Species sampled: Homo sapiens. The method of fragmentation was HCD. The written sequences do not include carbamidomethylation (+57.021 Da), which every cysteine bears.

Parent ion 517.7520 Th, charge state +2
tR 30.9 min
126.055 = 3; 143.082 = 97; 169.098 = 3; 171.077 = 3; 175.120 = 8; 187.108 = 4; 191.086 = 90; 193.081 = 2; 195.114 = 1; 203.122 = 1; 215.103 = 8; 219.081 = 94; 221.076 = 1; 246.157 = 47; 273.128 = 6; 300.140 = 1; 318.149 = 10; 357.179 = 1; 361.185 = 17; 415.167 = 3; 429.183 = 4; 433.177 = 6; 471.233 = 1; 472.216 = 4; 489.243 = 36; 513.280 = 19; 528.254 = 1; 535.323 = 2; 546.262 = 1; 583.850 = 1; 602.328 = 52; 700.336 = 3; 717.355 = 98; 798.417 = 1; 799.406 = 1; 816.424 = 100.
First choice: SMVDLQDAR (confident)
Modified residues: none | Monoisotopic mass: 1033.4862 Da | Bond coverage: 7 of 8 | From protein: Disabled homolog 2-interacting protein (DAB2IP, Q5VWQ8) | Location: 747-755 | Taxon: Homo sapiens | Order not fixed by the main ion series: S1-M2
Peak identities: y1 (175.120); y2 (246.157); y3 (361.185); y4 (489.243); y5 (602.328); y6 (717.355); y7 (816.424); b2 (219.081); b3 (318.149); b4 (433.177); b5 (546.262); y4-H2O (471.233); y4-NH3 (472.216); y7-H2O (798.417); b3-H2O (300.140); b4-H2O (415.167); b5-H2O (528.254); a2 (191.086); VD-CO internal (187.108); VD internal (215.103); DLQ internal (357.179)